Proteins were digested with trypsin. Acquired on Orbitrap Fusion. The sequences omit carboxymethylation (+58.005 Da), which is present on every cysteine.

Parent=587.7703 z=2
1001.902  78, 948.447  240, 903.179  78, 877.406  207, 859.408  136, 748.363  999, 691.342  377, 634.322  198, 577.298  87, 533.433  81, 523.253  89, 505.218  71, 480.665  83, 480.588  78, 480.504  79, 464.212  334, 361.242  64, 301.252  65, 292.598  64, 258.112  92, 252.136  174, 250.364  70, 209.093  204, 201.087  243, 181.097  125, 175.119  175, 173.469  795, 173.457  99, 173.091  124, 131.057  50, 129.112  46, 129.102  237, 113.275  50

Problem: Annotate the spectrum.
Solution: [(175.119, "y1"), (464.212, "y4"), (577.298, "y5"), (634.322, "y6"), (691.342, "y7"), (748.363, "y8"), (877.406, "y9"), (948.447, "y10"), (523.253, "y11^2"), (209.093, "b2-H2O"), (173.091, "int(AE-CO)"), (201.087, "int(AE)"), (258.112, "int(AEG)")]

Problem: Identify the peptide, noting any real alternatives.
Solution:
* EPAEGGGLSSDR (99%)